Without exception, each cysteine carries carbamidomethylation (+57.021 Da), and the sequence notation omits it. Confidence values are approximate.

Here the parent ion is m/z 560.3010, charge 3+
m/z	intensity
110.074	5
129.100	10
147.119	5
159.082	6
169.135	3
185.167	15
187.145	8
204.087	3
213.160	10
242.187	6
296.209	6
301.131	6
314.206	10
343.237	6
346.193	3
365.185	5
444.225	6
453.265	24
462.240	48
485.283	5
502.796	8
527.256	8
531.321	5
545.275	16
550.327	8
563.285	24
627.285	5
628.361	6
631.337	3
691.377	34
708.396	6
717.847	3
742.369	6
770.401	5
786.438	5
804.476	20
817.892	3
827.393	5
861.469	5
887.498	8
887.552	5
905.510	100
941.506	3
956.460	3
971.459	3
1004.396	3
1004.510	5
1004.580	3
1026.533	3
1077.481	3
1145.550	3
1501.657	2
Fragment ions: 905.510 (y8) | 691.377 (y6) | 453.265 (y8(2+)) | 804.476 (y7) | 129.100 (y1-H2O) | 887.498 (y8-H2O) | 346.193 (y6(2+))
Sequence: KEKCLDTLLTIGCK
Match confidence: low, 60%
Neutral mass: 1677.881 Da

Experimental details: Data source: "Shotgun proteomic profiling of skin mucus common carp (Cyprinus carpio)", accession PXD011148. This sample is of Cyprinus carpio origin. Experimental condition: material: skin mucus; treatment: non-exposed control; group: non-exposed control. Enzyme: trypsin. Acquisition instrument: TripleTOF 5600.